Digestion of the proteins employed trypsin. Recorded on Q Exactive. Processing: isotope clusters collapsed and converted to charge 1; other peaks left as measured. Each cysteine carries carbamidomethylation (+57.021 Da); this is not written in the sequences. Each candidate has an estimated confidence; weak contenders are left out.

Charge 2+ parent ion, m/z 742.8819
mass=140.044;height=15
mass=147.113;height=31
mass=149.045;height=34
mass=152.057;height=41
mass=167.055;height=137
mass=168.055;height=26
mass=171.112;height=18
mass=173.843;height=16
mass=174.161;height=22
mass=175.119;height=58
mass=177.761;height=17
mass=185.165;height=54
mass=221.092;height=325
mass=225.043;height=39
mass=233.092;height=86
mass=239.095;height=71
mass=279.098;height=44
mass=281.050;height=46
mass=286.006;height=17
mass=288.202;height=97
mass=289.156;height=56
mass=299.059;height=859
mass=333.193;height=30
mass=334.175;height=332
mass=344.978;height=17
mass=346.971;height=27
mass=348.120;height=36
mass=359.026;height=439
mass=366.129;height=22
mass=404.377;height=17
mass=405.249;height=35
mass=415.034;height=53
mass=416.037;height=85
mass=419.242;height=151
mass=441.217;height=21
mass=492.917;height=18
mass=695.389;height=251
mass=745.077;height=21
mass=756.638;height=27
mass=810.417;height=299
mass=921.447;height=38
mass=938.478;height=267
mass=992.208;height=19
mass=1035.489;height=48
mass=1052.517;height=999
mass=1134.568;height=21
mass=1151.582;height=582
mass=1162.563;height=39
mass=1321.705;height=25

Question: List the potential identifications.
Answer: YGIVNQDYIMLR, very high, 99%

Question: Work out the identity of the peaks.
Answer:
1052.517 → y8
1151.582 → y9
334.175 → b3
221.092 → b2
810.417 → y6
938.478 → y7
695.389 → y5
419.242 → y3
288.202 → y2
175.119 → y1
1035.489 → y8-NH3
279.098 → int(DY)
921.447 → y7-NH3
1134.568 → y9-NH3
171.112 → int(GI)